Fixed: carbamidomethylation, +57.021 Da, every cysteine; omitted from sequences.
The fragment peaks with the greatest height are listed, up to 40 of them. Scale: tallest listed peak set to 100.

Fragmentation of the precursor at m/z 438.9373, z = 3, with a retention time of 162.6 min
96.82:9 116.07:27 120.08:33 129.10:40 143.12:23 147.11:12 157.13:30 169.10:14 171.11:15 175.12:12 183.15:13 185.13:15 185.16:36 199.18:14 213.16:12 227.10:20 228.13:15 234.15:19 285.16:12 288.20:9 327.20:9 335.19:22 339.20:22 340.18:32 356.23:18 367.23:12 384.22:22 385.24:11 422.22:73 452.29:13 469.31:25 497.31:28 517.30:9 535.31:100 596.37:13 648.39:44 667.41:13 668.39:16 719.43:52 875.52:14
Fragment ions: y1 +K 147.11, y2 +S 234.15, y3 +T 335.19, y4 +S 422.22, y5 +I 535.31, y6 +I 648.39, y7 +A 719.43, y9 +GV 875.52, b2 +VL 213.16, b4 +GG 327.20, b6 +LG 497.31, b7 +V 596.37, b8 +A 667.41, y1-H2O 129.10, y5-H2O 517.30, a2 185.16, a6 469.31, int LG-CO 143.12, int AI-CO 157.13, int LG 171.11, int AI 185.13, int LGG 228.13, int GGLG 285.16
Match: VLGGLGVAIISTSK
Est. probability: 99%
Intensity explained: 68% | Bonds covered: 11 of 13 | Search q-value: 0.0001 | Measured neutral mass: 1313.790 Da

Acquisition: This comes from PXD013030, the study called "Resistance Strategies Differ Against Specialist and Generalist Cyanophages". The sample: organism: Synechococcus; treatment: uninfected. The peptides result from digestion with trypsin. Which instrument and fragmentation? Q Exactive and HCD.